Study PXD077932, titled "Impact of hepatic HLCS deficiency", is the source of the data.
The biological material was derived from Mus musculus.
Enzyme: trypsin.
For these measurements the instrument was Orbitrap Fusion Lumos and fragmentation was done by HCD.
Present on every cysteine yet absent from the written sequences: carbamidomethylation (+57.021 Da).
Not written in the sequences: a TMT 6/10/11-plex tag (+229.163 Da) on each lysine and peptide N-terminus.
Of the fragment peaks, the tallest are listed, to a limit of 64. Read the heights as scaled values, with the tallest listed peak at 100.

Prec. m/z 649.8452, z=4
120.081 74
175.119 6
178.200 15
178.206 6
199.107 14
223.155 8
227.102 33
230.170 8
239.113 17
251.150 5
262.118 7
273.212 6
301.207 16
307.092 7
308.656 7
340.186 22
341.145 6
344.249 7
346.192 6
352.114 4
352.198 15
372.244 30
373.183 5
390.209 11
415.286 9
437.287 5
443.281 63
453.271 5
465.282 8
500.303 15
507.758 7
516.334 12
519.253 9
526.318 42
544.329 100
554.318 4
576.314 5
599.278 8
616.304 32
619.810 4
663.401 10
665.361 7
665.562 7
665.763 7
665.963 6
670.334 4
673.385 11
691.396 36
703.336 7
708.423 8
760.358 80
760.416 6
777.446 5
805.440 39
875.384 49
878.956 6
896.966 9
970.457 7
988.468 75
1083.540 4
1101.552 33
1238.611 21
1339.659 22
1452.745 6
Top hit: AAATFNPELITHILDGSPENTR (firm)
Modifications: only the fixed ones; Monoisotopic mass: 2595.3496 Da; Precursor mass error: +0.8 ppm; Matched intensity: 89%; Bonds covered: 18 of 21; Neutral mass: 2595.352 Da
Peak annotations: 120.081 = imm F, 175.119 = y1, 199.107 = int PE-28, 223.155 = int HI-28, 227.102 = int PE, 230.170 = cleaved tag, 239.113 = int TH, 251.150 = int HI, 262.118 = int FN, 273.212 = a1, 301.207 = b1, 308.656 = y5(2+), 340.186 = int PEL, 341.145 = int NPE, 344.249 = a2, 352.198 = int ITH, 372.244 = b2, 373.183 = y3-17, 390.209 = y3, 415.286 = a3, 443.281 = b3, 453.271 = int PELI, 465.282 = int LITH, 516.334 = a4, 519.253 = y4, 526.318 = b4-18, 544.329 = b4, 554.318 = int PELIT, 599.278 = y5-17, 616.304 = y5, 619.810 = y11(2+), 663.401 = a5, 670.334 = y12(2+), 673.385 = b5-18, 691.396 = b5, 703.336 = y6, 760.358 = y7, 777.446 = a6, 805.440 = b6, 875.384 = y8, 970.457 = y9-18, 988.468 = y9, 1083.540 = y10-18, 1101.552 = y10, 1238.611 = y11, 1339.659 = y12, 1452.745 = y13